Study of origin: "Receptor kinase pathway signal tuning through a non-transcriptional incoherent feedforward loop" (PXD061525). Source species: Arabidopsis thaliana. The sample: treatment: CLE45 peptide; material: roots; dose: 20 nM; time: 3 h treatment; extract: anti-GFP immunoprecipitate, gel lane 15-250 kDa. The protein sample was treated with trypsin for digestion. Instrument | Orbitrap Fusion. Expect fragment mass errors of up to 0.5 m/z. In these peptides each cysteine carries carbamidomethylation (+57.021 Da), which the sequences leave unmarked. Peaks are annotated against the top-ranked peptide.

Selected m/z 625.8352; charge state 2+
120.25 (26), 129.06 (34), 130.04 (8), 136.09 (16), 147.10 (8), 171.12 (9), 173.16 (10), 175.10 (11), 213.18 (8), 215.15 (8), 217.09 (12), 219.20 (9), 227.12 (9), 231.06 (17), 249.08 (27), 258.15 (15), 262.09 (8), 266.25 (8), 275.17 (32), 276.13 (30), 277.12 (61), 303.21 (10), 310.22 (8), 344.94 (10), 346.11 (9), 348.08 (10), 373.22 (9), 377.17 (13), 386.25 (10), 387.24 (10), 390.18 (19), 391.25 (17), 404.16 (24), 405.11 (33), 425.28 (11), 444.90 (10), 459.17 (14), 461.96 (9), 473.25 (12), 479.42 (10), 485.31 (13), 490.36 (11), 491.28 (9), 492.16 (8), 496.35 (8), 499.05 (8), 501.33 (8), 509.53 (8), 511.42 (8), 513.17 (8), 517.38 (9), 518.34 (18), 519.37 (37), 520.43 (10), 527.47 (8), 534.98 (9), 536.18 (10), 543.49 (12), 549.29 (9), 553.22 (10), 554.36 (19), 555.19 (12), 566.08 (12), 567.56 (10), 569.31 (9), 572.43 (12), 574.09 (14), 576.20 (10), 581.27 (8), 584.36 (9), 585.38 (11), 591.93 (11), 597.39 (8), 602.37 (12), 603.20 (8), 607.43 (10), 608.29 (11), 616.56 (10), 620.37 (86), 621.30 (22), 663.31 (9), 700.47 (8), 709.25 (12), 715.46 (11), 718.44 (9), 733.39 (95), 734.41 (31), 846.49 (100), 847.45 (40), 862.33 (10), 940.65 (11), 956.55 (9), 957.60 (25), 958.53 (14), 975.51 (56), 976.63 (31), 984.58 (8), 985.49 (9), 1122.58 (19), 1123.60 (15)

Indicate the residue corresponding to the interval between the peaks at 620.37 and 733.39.
Gap: 113.02 | Match: leucine or isoleucine (L/I) | Residue mass: 113.08

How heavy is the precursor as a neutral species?
The calculation (m/z − 1.00728) × 2 returns 1249.656 Da.

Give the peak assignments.
147.10 → y1
275.17 → y2
404.16 → y3
519.37 → y4
620.37 → y5
733.39 → y6
846.49 → y7
975.51 → y8
1122.58 → y9
597.39 → y10(2+)
129.06 → b2
405.11 → b4
518.34 → b5
386.25 → y3-H2O
377.17 → a4
258.15 → b3-H2O or y2-NH3
520.43 → y4 13C
621.30 → y5 13C
734.41 → y6 13C
976.63 → y8 13C
1123.60 → y9 13C

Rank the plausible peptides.
- GAFELITDEKK [0.99]